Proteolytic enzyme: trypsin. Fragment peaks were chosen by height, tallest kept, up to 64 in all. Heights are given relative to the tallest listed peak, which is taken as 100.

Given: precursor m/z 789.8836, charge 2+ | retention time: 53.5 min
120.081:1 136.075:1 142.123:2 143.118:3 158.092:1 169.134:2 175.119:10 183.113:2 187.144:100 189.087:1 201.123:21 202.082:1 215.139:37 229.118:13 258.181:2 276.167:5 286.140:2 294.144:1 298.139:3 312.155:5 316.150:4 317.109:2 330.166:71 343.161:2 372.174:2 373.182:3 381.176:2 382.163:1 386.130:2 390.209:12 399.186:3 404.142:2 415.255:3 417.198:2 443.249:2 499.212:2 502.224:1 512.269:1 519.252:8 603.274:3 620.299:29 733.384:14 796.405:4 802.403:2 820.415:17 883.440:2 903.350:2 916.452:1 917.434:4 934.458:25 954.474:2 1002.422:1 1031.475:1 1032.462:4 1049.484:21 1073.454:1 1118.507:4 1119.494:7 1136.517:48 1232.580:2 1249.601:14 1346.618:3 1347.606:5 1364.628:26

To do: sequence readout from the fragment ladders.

In neutral form, the 2+ precursor at m/z 789.8836 has a mass of 1577.753 Da.

The y series is read from the C-terminus and starts from water plus a proton (19.018):
y1 175.119: +156.101 = R
y2 276.167: +101.048 = T
y3 390.209: +114.042 = N
y4 519.252: +129.043 = E
y5 620.299: +101.047 = T
y6 733.384: +113.085 = L/I
y7 820.415: +87.031 = S
y8 934.458: +114.043 = N
y9 1049.484: +115.026 = D
y10 1136.517: +87.033 = S
y11 1249.601: +113.084 = L/I
y12 1364.628: +115.027 = D
From the final y ion to the whole peptide (MH+): 214.13 = a gap (could be L/I + T, in either order)

Reading the b ions from the N-terminus, with a proton (1.007) as the start:
b2 215.139: +214.132 = a gap (could be L/I + T, in either order)
b3 330.166: +115.027 = D
b4 443.249: +113.083 = L/I

Reading, N- to C-terminus: <214.132>DLSDNSLTENTR (unresolved stretches are given as masses). L is written for L/I.

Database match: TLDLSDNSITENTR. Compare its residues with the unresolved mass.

214.132 Da is TL, whose residues add up to 214.132.
Whole peptide: calculated 1577.753 Da, measured 1577.753.

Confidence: almost certain
Peaks accounted for:
m/z 158.09: y_1-NH3
m/z 175.12: y_1
m/z 183.11: internal LS-H2O
m/z 187.14: a_2
m/z 201.12: internal LS
m/z 202.08: internal NS
m/z 215.14: b_2
m/z 229.12: internal LD
m/z 276.17: y_2
m/z 298.14: internal DLS-H2O
m/z 312.16: b_3-H2O
m/z 316.15: internal DLS
m/z 317.11: internal SDN
m/z 330.17: b_3
m/z 373.18: y_3-NH3
m/z 390.21: y_3
m/z 404.14: internal SDNS
m/z 415.26: a_4
m/z 443.25: b_4
m/z 502.22: y_4-NH3
m/z 512.27: b_5-H2O
m/z 519.25: y_4
m/z 603.27: y_5-NH3
m/z 620.30: y_5
m/z 733.38: y_6
m/z 802.40: y_7-H2O
m/z 820.42: y_7
m/z 916.45: y_8-H2O
m/z 917.43: y_8-NH3
m/z 934.46: y_8
m/z 1031.48: y_9-H2O
m/z 1032.46: y_9-NH3
m/z 1049.48: y_9
m/z 1118.51: y_10-H2O
m/z 1119.49: y_10-NH3
m/z 1136.52: y_10
m/z 1232.58: y_11-NH3
m/z 1249.60: y_11
m/z 1346.62: y_12-H2O
m/z 1347.61: y_12-NH3
m/z 1364.63: y_12